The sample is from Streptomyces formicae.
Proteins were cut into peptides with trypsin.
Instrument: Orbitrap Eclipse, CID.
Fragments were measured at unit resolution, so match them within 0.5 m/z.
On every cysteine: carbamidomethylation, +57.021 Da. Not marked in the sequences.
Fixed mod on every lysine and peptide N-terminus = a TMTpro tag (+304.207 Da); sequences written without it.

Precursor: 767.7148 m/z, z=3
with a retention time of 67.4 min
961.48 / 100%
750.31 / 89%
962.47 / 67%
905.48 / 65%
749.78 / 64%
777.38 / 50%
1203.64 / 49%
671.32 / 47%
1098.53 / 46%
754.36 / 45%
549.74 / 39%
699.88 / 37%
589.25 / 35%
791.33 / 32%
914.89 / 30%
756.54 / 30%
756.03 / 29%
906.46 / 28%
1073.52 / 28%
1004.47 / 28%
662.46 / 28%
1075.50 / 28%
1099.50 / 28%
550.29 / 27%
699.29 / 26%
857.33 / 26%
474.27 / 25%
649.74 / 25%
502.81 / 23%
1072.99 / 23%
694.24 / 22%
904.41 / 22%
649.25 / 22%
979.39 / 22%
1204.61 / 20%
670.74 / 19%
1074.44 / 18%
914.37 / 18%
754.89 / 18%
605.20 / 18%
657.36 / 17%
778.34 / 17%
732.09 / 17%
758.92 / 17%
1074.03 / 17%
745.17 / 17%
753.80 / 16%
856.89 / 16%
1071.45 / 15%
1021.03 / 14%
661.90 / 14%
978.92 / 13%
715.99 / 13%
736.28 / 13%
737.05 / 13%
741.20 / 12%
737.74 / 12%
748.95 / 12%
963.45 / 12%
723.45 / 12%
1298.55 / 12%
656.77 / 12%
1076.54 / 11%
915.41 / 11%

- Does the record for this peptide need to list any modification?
  No modifications to list.

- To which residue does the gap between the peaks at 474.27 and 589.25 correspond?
  Difference 114.98, in line with aspartate (D) (residue mass 115.03).

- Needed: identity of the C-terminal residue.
  That is arginine (R).

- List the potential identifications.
  DELDQVAQHGLSDDEIGR, confident, 99%

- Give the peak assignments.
  474.27,y4
549.74,y10(2+)
589.25,y5
649.25,y12(2+)
661.90,b9-H2O(2+)
671.32,b9(2+)
699.29,b10(2+) or y13(2+)
756.03,b11(2+)
777.38,b4
778.34,b4 isotope
791.33,y7
856.89,b13(2+)
904.41,y8
905.48,b5
906.46,b5 isotope
914.37,b14(2+)
961.48,y9
962.47,y9 isotope
978.92,b15(2+)
1004.47,b6
1075.50,b7
1076.54,b7 isotope
1098.53,y10
1099.50,y10 isotope
1203.64,b8
1204.61,b8 isotope

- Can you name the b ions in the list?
  b4, b5, b6, b7, b8, b9, b11, b13, b14 and b15.

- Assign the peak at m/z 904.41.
  The peak at m/z 904.41 comes from y8, that is, the last 8 residues (LSDDEIGR), charge 1+.